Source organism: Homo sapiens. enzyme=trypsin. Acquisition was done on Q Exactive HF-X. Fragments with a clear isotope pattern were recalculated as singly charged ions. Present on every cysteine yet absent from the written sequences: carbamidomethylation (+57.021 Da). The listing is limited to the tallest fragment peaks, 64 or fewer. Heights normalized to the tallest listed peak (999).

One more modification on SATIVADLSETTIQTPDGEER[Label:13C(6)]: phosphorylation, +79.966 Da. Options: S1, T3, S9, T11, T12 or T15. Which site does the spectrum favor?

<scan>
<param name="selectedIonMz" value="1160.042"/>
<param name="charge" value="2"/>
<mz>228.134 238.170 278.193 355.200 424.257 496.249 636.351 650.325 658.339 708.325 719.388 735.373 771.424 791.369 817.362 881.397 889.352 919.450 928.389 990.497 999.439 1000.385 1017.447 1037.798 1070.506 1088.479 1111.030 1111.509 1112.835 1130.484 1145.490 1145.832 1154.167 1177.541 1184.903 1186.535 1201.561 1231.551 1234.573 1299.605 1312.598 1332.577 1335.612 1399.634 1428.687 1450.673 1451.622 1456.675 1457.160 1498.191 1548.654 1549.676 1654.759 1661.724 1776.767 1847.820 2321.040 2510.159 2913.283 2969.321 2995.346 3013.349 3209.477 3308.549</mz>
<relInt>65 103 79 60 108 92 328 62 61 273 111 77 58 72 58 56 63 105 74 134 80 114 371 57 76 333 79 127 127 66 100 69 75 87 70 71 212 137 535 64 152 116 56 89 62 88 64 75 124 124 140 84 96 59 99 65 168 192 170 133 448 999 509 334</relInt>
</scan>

There is a fit between y7+ at 889.352 and y9+ at 1130.484 and T15, and none between y7+ at 889.352 and y9+ at 1130.484 and T12. The observation of y7+ at 889.352, y9+ at 1130.484 and y10+ at 1231.551 is consistent with T15 and inconsistent with T11. Localization to T15 is in line with y9+ at 1130.484, y10+ at 1231.551 and y11+ at 1332.577; localization to S9 is not. Modification site T15, peptide SATIVADLSETTIQT[Phospho]PDGEER[Label:13C(6)].

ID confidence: confident
What each peak is: 496.25: y4+ | 708.33: y6+ | 889.35: y7+ | 1130.48: y9+ | 1231.55: y10+ | 1332.58: y11+ | 1548.65: y13+ | 1661.72: y14+ | 1776.77: y15+ | 1847.82: y16+ | 658.34: b7+ | 771.42: b8+ | 791.37: y7-H3PO4+ | 1000.39: y8-NH3+ | 1450.67: y13-H3PO4+ | 355.20: b4-H2O+ | 1111.03: p-H3PO4++